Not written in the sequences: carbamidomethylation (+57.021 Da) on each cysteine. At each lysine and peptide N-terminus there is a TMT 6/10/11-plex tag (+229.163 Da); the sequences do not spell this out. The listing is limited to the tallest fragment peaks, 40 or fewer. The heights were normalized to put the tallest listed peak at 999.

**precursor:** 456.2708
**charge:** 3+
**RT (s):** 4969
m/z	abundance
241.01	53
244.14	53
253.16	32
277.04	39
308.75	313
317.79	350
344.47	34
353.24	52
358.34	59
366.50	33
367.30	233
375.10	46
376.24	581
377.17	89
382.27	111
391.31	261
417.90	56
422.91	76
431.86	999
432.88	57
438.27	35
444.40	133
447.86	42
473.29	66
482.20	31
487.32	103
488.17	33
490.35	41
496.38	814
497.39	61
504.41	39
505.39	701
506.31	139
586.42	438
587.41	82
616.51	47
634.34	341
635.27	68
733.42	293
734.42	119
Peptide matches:
#1 YLENLEK, probability 0.65
#2 YLENIEK, probability 0.25
Neutral mass: 1365.791 Da
Matched peaks for the first candidate:
496.38	b6^2
505.39	y2
376.24	y1
487.32	y2-H2O or b6-H2O^2
377.17	y1 iso1

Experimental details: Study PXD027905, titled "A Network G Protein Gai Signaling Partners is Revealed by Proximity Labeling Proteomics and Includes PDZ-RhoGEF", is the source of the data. The sample under study is from Homo sapiens. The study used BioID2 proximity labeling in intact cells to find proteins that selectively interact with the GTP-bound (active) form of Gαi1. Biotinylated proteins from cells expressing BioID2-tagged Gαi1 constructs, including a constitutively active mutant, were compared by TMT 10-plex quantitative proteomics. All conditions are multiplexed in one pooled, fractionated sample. Proteins were cut into peptides with trypsin. Spectra were acquired by CID fragmentation; the instrument was Orbitrap Fusion. Fragment masses are of low resolution, good to about 0.5 m/z.